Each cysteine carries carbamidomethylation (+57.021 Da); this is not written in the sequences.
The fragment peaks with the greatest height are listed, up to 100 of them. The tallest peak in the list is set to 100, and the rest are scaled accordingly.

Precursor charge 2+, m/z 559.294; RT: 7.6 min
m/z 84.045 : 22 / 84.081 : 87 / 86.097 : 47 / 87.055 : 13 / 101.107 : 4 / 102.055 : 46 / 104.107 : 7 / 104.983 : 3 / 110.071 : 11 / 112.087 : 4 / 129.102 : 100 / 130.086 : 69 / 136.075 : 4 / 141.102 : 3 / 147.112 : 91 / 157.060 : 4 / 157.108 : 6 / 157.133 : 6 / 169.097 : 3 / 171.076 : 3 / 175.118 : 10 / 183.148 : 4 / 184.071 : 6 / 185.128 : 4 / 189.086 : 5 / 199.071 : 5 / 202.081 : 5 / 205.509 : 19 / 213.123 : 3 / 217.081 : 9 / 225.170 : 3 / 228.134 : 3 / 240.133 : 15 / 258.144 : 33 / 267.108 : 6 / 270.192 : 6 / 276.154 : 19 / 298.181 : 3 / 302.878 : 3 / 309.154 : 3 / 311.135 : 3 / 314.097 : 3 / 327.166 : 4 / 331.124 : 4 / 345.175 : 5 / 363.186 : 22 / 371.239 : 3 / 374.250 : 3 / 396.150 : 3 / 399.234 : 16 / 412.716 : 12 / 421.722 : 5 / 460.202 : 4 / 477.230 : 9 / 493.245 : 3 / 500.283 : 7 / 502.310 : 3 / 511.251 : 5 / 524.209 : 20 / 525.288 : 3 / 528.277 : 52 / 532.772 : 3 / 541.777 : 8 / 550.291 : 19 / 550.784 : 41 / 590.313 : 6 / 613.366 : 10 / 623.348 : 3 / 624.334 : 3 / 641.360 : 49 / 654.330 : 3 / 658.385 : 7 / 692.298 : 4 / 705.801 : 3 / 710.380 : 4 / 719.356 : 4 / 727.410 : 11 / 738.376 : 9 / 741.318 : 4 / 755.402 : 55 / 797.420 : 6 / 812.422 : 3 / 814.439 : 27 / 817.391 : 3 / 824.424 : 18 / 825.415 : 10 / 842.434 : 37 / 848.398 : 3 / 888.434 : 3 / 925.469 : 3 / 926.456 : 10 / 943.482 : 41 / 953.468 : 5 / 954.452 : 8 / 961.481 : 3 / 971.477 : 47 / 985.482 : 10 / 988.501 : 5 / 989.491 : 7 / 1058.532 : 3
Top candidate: RLEELNSEK (99%)
Mods: none
Share of listed intensity explained: 82%
Backbone bonds with an ion: 8 of 8
Protein: Glycogen debranching enzyme (Agl, F8VPN4)
Organism: Mus musculus
Observed mass: 1116.573 Da
Explained peaks: 147.112 -> y1 +K, 276.154 -> y2 +E, 363.186 -> y3 +S, 477.230 -> y4 +N, 590.313 -> y5 +L, 719.356 -> y6 +E, 848.398 -> y7 +E, 961.481 -> y8 +L, 270.192 -> b2 +RL, 399.234 -> b3 +E, 528.277 -> b4 +E, 641.360 -> b5 +L, 755.402 -> b6 +N, 842.434 -> b7 +S, 421.722 -> b7²⁺, 971.477 -> b8 +E, 129.102 -> y1-H2O, 130.086 -> y1-NH3, 258.144 -> y2-H2O, 345.175 -> y3-H2O, 460.202 -> y4-NH3, 511.251 -> b4-NH3, 623.348 -> b5-H2O, 624.334 -> b5-NH3, 738.376 -> b6-NH3, 824.424 -> b7-H2O, 825.415 -> b7-NH3, 412.716 -> b7-H2O²⁺, 953.468 -> b8-H2O, 954.452 -> b8-NH3, 371.239 -> a3, 500.283 -> a4, 613.366 -> a5, 727.410 -> a6, 814.439 -> a7, 943.482 -> a8, 550.291 -> prec-H2O²⁺, 550.784 -> prec-NH3²⁺, 184.071 -> internal NS-H2O, 189.086 -> internal SE-CO, 199.071 -> internal SE-H2O, 202.081 -> internal NS, 217.081 -> internal SE, 228.134 -> internal LN, 331.124 -> internal NSE, 84.045 -> E-H2O immonium, 84.081 -> K-NH3 immonium, 86.097 -> L/I immonium, 87.055 -> N immonium, 101.107 -> K immonium, 102.055 -> E immonium, 112.087 -> R-NH3 immonium

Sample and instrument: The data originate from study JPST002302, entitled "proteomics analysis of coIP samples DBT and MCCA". The sample comes from Mus musculus. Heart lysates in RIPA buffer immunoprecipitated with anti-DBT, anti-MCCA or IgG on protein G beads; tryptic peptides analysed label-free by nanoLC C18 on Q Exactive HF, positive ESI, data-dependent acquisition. Sample details: genotype: wild type; treatment: anti-MCCA antibody pull-down. Digestion protease: trypsin. Fragmentation was done with HCD.